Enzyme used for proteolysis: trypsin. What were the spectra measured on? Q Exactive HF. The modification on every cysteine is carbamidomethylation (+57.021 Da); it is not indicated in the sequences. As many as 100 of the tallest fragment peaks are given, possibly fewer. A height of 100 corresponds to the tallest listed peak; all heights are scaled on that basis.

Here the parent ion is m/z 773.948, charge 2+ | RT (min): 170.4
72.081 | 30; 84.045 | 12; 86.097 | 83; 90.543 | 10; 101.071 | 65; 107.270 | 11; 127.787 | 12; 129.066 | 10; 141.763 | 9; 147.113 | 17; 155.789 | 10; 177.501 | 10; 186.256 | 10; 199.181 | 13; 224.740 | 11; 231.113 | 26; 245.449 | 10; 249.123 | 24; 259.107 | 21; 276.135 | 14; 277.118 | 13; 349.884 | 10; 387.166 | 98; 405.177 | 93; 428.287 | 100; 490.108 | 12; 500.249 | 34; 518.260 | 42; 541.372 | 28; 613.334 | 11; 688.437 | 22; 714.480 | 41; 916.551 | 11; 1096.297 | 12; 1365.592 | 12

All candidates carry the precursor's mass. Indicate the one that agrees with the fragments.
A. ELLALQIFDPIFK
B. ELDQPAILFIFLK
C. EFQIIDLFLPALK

C fits best. Matched b and y ions stand at 1 for A, 1 for B and 8 for C.

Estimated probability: 0.99
Peak labels:
428.287,y(4)
387.166,b(3)-H2O
405.177,b(3)
86.097,imm. L/I
101.071,imm. Q
518.260,b(4)
500.249,b(4)-H2O
541.372,y(5)
249.123,a(2)
688.437,y(6)
259.107,b(2)-H2O
147.113,y(1)
276.135,internal FQ
277.118,b(2)
84.045,imm. E-H2O
613.334,b(5)-H2O
916.551,y(8)